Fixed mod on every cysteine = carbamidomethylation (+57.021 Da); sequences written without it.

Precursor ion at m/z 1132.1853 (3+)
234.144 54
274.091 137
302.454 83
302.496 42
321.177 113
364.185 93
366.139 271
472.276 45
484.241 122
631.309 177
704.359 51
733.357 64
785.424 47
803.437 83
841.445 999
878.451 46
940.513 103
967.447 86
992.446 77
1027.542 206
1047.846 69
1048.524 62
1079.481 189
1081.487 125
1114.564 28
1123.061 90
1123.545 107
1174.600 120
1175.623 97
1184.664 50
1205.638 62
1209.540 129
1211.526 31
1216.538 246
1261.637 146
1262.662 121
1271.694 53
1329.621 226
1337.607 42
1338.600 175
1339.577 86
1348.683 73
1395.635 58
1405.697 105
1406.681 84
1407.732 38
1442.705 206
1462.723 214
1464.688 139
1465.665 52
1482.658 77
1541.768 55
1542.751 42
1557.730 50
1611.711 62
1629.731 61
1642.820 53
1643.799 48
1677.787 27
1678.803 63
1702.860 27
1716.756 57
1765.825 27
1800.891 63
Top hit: DLTSLGHNENQQ[Deamidated]GSFSSQ[Deamidated]GGSSFSVPIFYSSK
Assignment confidence: 65%
Other contenders: DLTSLGHNENQQ[Deamidated]GSFSSQGGSSFSVPIFYSSK isolated at M+1 (confidence 20%); anything else (confidence 15%)
Either deamidation, or the instrument picked a heavier isotope.
Measured neutral mass: 3393.534 Da
Annotation (first sequence): y7 (841.445), y14 (1462.723), y9 (1027.542), y5 (631.309), b12 (1338.600), y11 (1261.637), b11 (1209.540), b10 (1081.487), y4 (484.241), y10 (1174.600), y3 (321.177), y13 (1405.697), y8 (940.513), y6-NH3++ (364.185), b9 (967.447), b14 (1482.658), y12 (1348.683), y16 (1678.803), b15-H2O (1611.711), b15 (1629.731), b13 (1395.635), b16 (1716.756), y2 (234.144), y17 (1765.825)

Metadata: The analysed material came from Homo sapiens. Recorded for this sample: material: depleted plasma; time: baseline; treatment: none (pre-treatment); clinical group: axial spondyloarthritis, non-responder. Proteins were proteolysed with trypsin. Measurements were performed with Q Exactive HF as the instrument.